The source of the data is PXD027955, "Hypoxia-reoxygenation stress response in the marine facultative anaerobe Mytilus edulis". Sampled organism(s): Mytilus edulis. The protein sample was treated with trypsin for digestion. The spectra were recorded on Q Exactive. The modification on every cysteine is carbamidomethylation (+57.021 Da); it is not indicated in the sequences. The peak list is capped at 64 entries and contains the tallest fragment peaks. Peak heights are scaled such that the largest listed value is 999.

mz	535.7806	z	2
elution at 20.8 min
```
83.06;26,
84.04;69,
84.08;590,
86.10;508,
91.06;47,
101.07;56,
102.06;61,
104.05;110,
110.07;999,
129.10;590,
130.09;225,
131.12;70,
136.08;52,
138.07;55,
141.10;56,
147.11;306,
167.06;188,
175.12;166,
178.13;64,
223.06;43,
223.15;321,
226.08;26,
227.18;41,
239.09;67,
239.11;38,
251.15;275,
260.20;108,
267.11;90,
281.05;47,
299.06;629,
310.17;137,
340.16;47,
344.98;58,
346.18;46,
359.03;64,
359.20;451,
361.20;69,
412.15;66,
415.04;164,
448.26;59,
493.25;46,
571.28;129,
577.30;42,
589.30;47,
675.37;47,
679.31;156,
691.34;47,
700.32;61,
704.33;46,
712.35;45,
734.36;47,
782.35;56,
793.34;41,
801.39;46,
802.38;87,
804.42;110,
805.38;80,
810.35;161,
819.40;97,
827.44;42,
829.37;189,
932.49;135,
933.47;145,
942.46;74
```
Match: KIEEPDPSR
Est. probability: 0.90
PTMs: none
Formula: C45H75N13O17
Calculated monoisotopic mass: 1069.5404 Da
Error: +5.8 ppm
Intensity explained: 26%
Observed mass: 1069.547 Da
Identified fragments:
84.08,K-NH3 immonium
86.10,L/I immonium
359.20,y3
829.37,y7
175.12,y1
571.28,y5
942.46,y8
84.04,E-H2O immonium
700.32,y6
102.06,E immonium
712.35,b6
Likely co-fragmented peptide: HLQNEGMIK [z=2] - y1 147.11, b2 251.15, y2 260.20, y4 448.26, b4 493.25, y5 577.30, b6 679.31, y6 691.34, b7 810.35, y7 819.40